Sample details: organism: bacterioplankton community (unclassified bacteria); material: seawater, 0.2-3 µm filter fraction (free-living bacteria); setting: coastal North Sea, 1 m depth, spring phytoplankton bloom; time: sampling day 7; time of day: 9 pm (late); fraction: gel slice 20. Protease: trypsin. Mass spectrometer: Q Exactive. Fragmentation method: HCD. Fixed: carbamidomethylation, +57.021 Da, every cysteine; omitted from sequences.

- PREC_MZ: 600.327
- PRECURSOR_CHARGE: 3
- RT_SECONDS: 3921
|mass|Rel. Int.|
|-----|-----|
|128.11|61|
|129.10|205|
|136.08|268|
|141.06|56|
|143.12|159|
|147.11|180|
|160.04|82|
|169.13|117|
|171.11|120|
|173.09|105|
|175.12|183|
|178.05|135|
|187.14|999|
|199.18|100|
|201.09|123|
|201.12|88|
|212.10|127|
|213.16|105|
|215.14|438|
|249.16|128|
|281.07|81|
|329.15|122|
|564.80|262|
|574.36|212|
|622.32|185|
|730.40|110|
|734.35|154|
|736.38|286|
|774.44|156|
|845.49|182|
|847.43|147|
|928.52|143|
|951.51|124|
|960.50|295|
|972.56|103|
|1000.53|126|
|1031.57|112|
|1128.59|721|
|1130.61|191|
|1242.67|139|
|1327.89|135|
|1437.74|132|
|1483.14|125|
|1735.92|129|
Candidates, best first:
1) TLIGATNPADAAEGTIRK [0.99]
PTMs: none
Calculated mass: 1797.9585 Da
Bonds covered: 8 of 17
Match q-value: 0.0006
Observed mass: 1797.959 Da
Fragment ions: 129.10 [y1-H2O], 143.12 [int. IG-CO], 147.11 [y1], 171.11 [int. IG], 173.09 [int. AT], 187.14 [a2], 201.09 [int. AE], 212.10 [int. NP], 215.14 [b2], 564.80 [y11++], 574.36 [y5], 736.38 [y15++], 774.44 [y7], 845.49 [y8], 960.50 [y9], 1128.59 [y11]